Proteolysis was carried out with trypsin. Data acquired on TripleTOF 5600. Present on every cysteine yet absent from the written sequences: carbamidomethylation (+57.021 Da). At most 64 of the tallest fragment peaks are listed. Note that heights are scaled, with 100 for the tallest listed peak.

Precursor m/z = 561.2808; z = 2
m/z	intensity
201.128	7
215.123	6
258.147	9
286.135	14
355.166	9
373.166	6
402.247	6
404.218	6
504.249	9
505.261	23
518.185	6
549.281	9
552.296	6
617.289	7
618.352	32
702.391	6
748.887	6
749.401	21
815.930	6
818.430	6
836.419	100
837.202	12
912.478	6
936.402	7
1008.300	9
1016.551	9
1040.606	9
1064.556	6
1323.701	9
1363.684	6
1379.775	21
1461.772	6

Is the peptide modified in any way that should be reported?
Nope.

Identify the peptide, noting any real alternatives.
DGISMLTADAK (prob. 99%)

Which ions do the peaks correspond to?
  258.147 a3
  286.135 b3
  355.166 b4-H2O
  373.166 b4
  404.218 y4
  505.261 y5
  617.289 b6
  618.352 y6
  749.401 y7
  836.419 y8